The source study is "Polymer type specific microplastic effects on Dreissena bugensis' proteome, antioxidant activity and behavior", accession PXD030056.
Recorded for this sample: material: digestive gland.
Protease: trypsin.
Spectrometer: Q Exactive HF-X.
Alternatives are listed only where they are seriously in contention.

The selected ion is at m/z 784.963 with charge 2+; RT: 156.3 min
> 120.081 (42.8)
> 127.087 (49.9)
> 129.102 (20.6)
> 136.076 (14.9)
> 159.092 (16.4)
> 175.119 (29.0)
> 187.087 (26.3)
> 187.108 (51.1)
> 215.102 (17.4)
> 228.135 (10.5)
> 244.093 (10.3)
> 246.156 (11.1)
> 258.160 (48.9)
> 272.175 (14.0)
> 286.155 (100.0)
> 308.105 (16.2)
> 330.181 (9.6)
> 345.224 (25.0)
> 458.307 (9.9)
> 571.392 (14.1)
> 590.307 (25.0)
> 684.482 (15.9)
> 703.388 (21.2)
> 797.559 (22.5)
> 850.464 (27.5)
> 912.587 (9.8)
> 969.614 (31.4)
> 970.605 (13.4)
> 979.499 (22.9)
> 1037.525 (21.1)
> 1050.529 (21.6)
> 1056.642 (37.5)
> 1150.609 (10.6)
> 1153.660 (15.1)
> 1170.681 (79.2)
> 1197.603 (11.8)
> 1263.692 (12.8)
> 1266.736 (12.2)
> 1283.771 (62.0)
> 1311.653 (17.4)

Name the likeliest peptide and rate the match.
VWINSGDIILLGLR (0.99)

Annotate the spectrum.
159.09 Imm-W, 175.12 y1, 228.14 internal IN, 258.16 a2, 286.16 b2, 345.22 y3, 458.31 y4, 571.39 y5, 684.48 y6, 797.56 y7, 912.59 y8, 969.61 y9, 1056.64 y10, 1153.66 y11-17, 1170.68 y11, 1266.74 y12-17, 1283.77 y12

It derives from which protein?
Eukaryotic translation initiation factor 4C (DPMN_042913, A0A9D4D1Z4, Dreissena polymorpha), residues 69 to 82.

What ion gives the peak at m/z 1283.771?
m/z 1283.771 = y12; the last 12 residues (INSGDIILLGLR), charge 1+.